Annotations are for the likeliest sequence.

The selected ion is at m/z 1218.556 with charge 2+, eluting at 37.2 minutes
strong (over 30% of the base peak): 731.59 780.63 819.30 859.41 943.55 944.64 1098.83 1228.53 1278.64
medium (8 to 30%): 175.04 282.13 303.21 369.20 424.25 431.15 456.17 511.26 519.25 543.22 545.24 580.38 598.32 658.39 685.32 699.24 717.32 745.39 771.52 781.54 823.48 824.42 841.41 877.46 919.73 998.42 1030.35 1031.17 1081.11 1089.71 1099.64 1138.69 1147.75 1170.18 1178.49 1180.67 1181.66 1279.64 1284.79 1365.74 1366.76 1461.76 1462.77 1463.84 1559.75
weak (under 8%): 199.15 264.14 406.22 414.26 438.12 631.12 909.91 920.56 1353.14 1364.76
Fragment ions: y(1) = 175.04, y(3) = 303.21, y(4) = 431.15, y(5) = 545.24, y(6) = 658.39, y(7) = 745.39, y(9) = 943.55, y(12) = 1278.64, y(13) = 1365.74, y(15) = 1559.75, y(15) 2+ = 780.63, y(23) 2+ = 1147.75, b(10) = 877.46, y(12)-H3PO4 = 1180.67, y(12)-H2O 2+ = 631.12, y(14)-H3PO4 = 1364.76, y(15)-H3PO4 = 1461.76, y(15)-H3PO4 2+ = 731.59, y(15)-H2O 2+ = 771.52, y(23)-H2O 2+ = 1138.69, b(5)-H2O = 424.25, b(6)-H2O = 511.26, b(7)-H2O = 598.32, b(8)-H2O = 685.32, b(10)-H2O = 859.41, y(23)-H3PO4 2+ or y(22) 2+ = 1098.83, y(9) isotope = 944.64, y(12) isotope = 1279.64, y(13) isotope = 1366.76
Proposed peptide: AAPTTSSSSSPPSPAS[Phospho]PTSLNQGAR (leaning, 80%); or AAPTTSSSSSPPS[Phospho]PASPTSLNQGAR (doubtful, 15%)

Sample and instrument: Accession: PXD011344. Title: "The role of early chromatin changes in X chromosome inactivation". Source species: Mus musculus. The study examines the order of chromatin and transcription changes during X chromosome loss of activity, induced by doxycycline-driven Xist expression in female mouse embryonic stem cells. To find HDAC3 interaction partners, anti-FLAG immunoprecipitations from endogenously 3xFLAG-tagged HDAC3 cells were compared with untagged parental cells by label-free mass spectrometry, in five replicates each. The sample: strain: TX1072 female embryonic stem cell line or derived clone; material: embryonic stem cell nuclear extract; extract: anti-FLAG immunoprecipitation, on-bead digest. Enzyme used for proteolysis: trypsin. The measurements used Orbitrap Fusion as the mass spectrometer and HCD for fragmentation. The fragment scans are low resolution (about ±0.5 m/z).